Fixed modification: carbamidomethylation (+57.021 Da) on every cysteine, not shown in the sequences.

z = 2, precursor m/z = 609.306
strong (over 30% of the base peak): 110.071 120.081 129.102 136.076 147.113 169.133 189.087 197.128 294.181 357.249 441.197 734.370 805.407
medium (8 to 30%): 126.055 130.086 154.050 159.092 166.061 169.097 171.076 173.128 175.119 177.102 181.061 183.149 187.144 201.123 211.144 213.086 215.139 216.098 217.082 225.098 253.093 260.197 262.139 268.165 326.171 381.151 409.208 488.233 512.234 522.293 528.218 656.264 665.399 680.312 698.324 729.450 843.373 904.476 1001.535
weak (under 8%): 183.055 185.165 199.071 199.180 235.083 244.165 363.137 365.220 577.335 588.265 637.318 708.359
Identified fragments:
y1+	147.113
y2+	294.181
y3+	409.208
y4+	522.293
y5+	637.318
y6+	734.370
y7+	805.407
y8+	904.476
y9+	1001.535
b2+	217.082
y1-H2O+	129.102
y1-NH3+	130.086
b2-H2O+	199.071
a2+	189.087
internal PVA	268.165
internal EPV	326.171
internal PVAP	365.220
internal PDID	441.197
internal PDIDF	588.265
imm(F)	120.081
Candidates:
1. SEPVAPDIDFK | very high, 99%
Modifications: none
Formula: C55H84N12O19
Theoretical neutral mass: 1216.5976 Da
Matched intensity: 43%
Bond coverage: 9 of 10
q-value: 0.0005

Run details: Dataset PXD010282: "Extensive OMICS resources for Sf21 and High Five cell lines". Species listed for the study: Spodoptera frugiperda and Trichoplusia ni. Sample details: strain: Sf21; material: cells; extract: tryptic peptides, high pH reversed-phase prefractionated; method: MaxQuant Andromeda peak list, HCD FTMS. The digesting enzyme was trypsin. Where isotope peaks gave a fragment's charge, it was converted to its singly charged m/z.